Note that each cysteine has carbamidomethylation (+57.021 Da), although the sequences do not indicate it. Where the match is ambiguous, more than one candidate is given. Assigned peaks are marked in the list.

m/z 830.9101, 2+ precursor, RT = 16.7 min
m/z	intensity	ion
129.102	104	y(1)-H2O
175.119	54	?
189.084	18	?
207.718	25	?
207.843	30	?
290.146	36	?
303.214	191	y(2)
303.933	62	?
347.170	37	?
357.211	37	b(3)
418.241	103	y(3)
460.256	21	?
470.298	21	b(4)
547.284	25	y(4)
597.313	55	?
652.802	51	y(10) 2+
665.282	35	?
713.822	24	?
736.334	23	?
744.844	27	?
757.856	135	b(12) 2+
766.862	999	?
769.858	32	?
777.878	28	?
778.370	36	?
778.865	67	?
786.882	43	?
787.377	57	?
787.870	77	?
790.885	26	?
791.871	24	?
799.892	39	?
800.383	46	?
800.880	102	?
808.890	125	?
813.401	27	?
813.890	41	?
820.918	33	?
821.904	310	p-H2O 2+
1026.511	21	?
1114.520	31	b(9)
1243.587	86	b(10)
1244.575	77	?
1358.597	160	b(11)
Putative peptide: VKELTYQTEEDRK and a sodium ion in place of a proton (+21.982 Da), position not fixed by the fragments
Certainty: 0.85
Measured neutral mass: 1659.806 Da

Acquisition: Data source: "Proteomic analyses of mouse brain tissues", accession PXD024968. This one is from Mus musculus. Protease for the digest: trypsin. Instrument: Q Exactive HF, HCD.